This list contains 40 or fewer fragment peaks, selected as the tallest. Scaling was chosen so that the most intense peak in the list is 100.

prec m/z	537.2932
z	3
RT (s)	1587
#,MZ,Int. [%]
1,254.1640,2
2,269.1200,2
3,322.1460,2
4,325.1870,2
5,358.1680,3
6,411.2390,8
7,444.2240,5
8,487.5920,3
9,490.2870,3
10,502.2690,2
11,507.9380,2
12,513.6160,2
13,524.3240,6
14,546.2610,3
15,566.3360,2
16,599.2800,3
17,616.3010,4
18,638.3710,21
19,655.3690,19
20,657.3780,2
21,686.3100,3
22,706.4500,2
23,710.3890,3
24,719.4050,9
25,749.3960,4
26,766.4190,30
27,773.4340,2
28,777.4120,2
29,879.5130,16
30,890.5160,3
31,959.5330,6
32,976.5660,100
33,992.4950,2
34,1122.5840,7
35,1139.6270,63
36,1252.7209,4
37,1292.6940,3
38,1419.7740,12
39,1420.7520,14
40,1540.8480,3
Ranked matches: {"ATQGIYPLQNIHVR": "confident"}
Modifications: none
Chemical formula: C72H116N22O20
Precursor error: -9.8 ppm
Intensity explained: 83%
Backbone bonds with an ion: 11 of 13
Protein's organism: Periconia digitata
Neutral mass: 1608.858 Da
Residues whose order the peaks leave open: H12-R14
Ions assigned: 358.1680 is b4+, 411.2390 is y3+, 513.6160 is y13+++, 524.3240 is y4+, 616.3010 is b6-H2O+, 638.3710 is y5+, 655.3690 is y11++, 719.4050 is y12++, 749.3960 is y6-NH3+, 766.4190 is y6+, 879.5130 is y7+, 959.5330 is y8-NH3+, 976.5660 is y8+, 1122.5840 is y9-NH3+, 1139.6270 is y9+, 1252.7209 is y10+, 1292.6940 is y11-NH3+, 1420.7520 is y12-NH3+

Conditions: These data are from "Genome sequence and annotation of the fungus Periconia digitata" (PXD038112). Source species: Periconia digitata. Sample conditions: strain: Y3 (CNCM I-4278); material: mycelium. The proteins were cleaved with trypsin. MS/MS acquired on timsTOF Pro.